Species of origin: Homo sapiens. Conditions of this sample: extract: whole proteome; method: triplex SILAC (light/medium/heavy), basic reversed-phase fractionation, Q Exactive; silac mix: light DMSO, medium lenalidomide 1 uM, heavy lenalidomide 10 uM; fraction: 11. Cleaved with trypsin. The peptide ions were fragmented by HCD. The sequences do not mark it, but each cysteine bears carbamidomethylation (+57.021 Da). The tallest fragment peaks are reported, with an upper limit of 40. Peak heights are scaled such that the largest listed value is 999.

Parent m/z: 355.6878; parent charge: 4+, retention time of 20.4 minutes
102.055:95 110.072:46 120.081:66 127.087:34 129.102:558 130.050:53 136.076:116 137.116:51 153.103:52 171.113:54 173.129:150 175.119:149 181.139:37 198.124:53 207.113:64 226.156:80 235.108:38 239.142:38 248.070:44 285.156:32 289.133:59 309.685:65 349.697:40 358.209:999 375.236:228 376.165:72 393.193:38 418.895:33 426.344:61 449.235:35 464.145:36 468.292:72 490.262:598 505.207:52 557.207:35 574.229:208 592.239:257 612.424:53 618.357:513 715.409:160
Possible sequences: {"KCSESIPKDSLR": 0.99}
Precursor error: +2.3 ppm | Bonds covered: 9 of 11 | Order not shown by the fragments: K1-C2, S10-L11
Fragment matches: 358.21 -> y6++, 490.26 -> y4+, 618.36 -> y5+, 592.24 -> b5+, 375.24 -> y3+, 574.23 -> b5-H2O+, 715.41 -> y6+, 175.12 -> y1+, 102.06 -> immonium E, 226.16 -> int. PK, 376.17 -> b3+, 309.69 -> y5++, 289.13 -> b2+, 505.21 -> b4+, 248.07 -> int. CS, 349.70 -> y6-NH3++, 239.14 -> y6+++, 464.15 -> int. CSES